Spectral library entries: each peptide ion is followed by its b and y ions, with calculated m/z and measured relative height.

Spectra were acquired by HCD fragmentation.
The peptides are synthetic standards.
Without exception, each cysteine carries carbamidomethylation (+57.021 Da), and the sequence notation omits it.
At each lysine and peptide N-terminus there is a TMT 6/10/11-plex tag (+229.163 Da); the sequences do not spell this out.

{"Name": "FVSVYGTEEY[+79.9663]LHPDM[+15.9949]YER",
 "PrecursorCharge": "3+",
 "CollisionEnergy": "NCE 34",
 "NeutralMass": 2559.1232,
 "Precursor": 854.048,
 "mass_to_charge": [175.119,304.162,377.239,413.674,467.225,476.307,482.203,563.339,614.260,662.407,729.287,825.471,826.340,867.903,882.492,963.399,973.942,983.540,1076.483,1112.583,1241.625,1484.655,1597.739],
 "rel": [46,8,30,5,10,36,21,52,21,99,5,65,100,22,44,17,6,32,4,19,18,9,7],
 "assignment": ["y1","y2","b1","y6++","y3","b2","y7++","b3","y4","b4","y5","b5","y6","b12++","b6","y7","b14++","b7","y8","b8","b9","b10","b11"]}

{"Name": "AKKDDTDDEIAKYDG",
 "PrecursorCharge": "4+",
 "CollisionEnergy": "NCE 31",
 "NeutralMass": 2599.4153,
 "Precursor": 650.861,
 "mass_to_charge": [377.588,415.931,487.955,526.298,569.312,607.007,630.686,711.387,749.772,782.425,853.464],
 "rel": [22,67,56,78,100,78,44,33,44,56,33],
 "assignment": ["b4+++","b5+++","b7+++","b8+++","b9+++","b10+++","b11+++","y4","b12+++","y5","b9++"]}

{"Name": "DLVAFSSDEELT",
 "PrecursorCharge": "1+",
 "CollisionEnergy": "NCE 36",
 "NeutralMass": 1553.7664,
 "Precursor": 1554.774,
 "mass_to_charge": [345.197,458.281,557.350,628.387,775.455,862.487,949.519,1064.546,1193.589,1322.631],
 "rel": [83,95,100,96,31,12,3,31,14,10],
 "assignment": ["b1","b2","b3","b4","b5","b6","b7","b8","b9","b10"]}

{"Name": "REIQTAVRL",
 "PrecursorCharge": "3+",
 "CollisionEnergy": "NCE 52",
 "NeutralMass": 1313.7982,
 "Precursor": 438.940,
 "mass_to_charge": [132.102,193.639,194.139,258.161,288.203,314.703,378.732,386.271,387.271,429.256,458.309,464.774,515.314,559.356,628.398,687.415,756.457,857.504],
 "rel": [11,100,13,90,23,28,75,23,24,33,37,6,35,20,25,25,10,4],
 "assignment": ["y1","b1++","y3++","b2++","y2","b3++","b4++","b1","y3","b5++","y4","b6++","b2","y5","b3","y6","b4","b5"]}

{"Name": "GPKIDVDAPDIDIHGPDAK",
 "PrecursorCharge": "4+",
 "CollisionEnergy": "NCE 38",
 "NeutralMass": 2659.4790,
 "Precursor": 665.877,
 "mass_to_charge": [287.192,330.200,358.711,371.255,376.276,427.240,427.797,447.313,483.782,485.310,534.845,541.296,562.340,592.358,597.838,627.877,649.031,659.393,668.039,676.403,703.878,716.414,733.916,738.732,739.396,790.458,846.444,847.972,853.473,904.514,969.613,1183.709,1254.746],
 "rel": [4,6,5,5,16,67,6,55,23,71,7,2,11,92,5,50,6,49,7,3,2,93,49,2,5,7,2,100,9,12,2,4,3],
 "assignment": ["b1","y4++","y5++","b3++","y1","y6++","b4++","y2","y7++","b5++","b6++","y8++","y3","b7++","y9++","b8++","b14+++","y4","b15+++","b9++","y11++","y5","b10++","b17+++","y12++","b11++","y14++","b12++","y6","b13++","b5","b7","b8"]}

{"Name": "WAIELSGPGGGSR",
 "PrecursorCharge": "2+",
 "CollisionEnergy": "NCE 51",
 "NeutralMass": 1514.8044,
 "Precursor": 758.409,
 "mass_to_charge": [175.119,294.148,319.172,376.194,394.206,416.250,433.215,487.287,530.268,587.290,600.371,674.322,729.413,787.406,842.497,929.529,1029.532],
 "rel": [60,9,3,7,3,97,6,100,11,12,41,7,44,11,9,3,3],
 "assignment": ["y1","y7++","y3","y4","y9++","b1","y5","b2","y6","y7","b3","y8","b4","y9","b5","b6","y11"]}

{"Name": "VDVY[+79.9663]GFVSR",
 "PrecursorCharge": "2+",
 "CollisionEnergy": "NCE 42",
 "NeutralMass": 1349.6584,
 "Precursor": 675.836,
 "mass_to_charge": [175.119,262.151,329.239,361.219,444.266,508.288,543.334,565.309,786.364,808.339,843.385,907.407,990.453,1022.434,1089.522],
 "rel": [84,45,41,14,100,7,42,13,17,8,45,37,26,18,3],
 "assignment": ["y1","y2","b1","y3","b2","y4","b3","y5","b4","y6","b5","y7","b6","y8","b7"]}

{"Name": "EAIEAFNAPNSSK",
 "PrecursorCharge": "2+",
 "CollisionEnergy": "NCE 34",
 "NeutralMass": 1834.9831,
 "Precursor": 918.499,
 "mass_to_charge": [359.213,376.276,430.250,463.308,543.334,550.340,664.383,672.377,743.414,761.435,832.473,890.482,946.516,1004.525,1075.562,1093.584,1164.621,1286.658,1293.664,1406.748,1477.785],
 "rel": [66,30,85,24,45,21,8,83,65,100,27,29,20,42,22,13,12,2,10,3,4],
 "assignment": ["b1","y1","b2","y2","b3","y3","y4","b4","b5","y5","y6","b6","y7","b7","b8","y8","y9","b10","y10","y11","y12"]}